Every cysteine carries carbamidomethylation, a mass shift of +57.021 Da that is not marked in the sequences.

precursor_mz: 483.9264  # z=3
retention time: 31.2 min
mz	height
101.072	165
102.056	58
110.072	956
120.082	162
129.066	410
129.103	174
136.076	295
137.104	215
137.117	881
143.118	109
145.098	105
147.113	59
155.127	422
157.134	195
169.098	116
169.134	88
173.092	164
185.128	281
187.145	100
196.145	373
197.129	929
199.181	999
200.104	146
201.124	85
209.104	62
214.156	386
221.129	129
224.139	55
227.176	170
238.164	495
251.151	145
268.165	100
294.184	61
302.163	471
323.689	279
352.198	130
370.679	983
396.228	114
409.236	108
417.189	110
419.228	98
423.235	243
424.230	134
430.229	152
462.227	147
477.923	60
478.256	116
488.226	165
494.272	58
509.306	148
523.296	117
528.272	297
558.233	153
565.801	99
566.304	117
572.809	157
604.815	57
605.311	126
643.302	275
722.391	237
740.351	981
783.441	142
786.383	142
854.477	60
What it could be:
1. QIATLHAQVADM[Oxidation]K[Label:13C(6)15N(2)] | 99%
Modified residues: oxidation on M12 and a heavy SILAC label on K13 | Precursor error: +2.5 ppm | Share of listed intensity explained: 41% | Cleavages seen: 7 of 12 | Protein match: Myosin-9 (MYH9, P35579) | Residues the ladder does not order: Q1-I2, A3-L5, A7-V9
Annotated peaks: 101.072: a(1), 110.072: Imm-H, 137.117: y(1)-H2O, 155.127: y(1), 214.156: a(2), 224.139: b(2)-H2O, 238.164: y(2)-CH4SO, 302.163: y(2), 323.689: b(6)-H2O(2+), 352.198: int. TLH, 396.228: b(4)-H2O, 417.189: y(3), 423.235: b(8)-H2O(2+), 424.230: y(4)-CH4SO, 430.229: y(8)-CH4SO(2+), 462.227: y(8)(2+), 477.923: p-H2O(3+), 478.256: p-NH3(3+), 488.226: y(4), 509.306: b(5)-H2O, 523.296: y(5)-CH4SO, 565.801: b(11)-H2O(2+), 566.304: b(11)-H2O(2+) iso1, 604.815: y(11)(2+), 722.391: y(7)-CH4SO, 786.383: y(7)

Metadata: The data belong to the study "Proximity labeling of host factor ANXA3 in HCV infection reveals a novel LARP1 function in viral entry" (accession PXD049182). Digestion protease: trypsin. Spectra were acquired by HCD fragmentation; the instrument was Q Exactive.